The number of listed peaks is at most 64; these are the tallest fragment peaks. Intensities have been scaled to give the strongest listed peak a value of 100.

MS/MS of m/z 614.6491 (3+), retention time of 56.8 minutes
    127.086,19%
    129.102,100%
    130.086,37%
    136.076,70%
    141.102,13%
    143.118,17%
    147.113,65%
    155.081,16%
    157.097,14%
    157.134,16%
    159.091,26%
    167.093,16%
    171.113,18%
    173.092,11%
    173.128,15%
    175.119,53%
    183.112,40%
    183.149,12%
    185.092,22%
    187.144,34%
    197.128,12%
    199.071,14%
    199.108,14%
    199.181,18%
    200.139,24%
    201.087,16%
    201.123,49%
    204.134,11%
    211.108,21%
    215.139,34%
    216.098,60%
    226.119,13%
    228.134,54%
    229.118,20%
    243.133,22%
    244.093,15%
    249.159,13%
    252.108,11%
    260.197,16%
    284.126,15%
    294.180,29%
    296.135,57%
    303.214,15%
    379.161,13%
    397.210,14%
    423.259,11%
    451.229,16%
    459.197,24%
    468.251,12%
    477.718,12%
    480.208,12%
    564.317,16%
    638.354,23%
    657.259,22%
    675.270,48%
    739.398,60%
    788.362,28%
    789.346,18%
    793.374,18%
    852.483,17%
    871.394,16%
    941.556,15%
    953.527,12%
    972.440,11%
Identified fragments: 129.102 [y1-18], 130.086 [y1-17], 136.076 [imm(Y)], 147.113 [y1], 260.197 [y2], 296.135 [b2], 379.161 [SQY internal], 423.259 [y3], 459.197 [b3], 480.208 [TSQY internal], 638.354 [y5], 657.259 [b5-18], 675.270 [b5], 739.398 [y6], 788.362 [b6], 852.483 [y7], 871.394 [b7-18], 953.527 [y8], 972.440 [b8-18]
Candidate sequences: {"(+57.02)-THYSELTTLTSQYIK": "about even, 50%", "TH(+57.02)YSELTTLTSQYIK": "less likely, 20%"}
The fragments leave the site open.

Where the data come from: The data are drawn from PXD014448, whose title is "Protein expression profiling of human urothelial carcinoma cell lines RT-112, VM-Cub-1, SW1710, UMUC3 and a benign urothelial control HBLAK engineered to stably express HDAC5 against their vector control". The specimen is from Homo sapiens. The sample: strain: HBLAK; material: cultured cells; genotype: empty vector control; health: benign urothelial; medium: CnT-Prime epithelial culture medium. The peptides result from digestion with trypsin. Mass spectrometer: Q Exactive. Fragmentation method: HCD.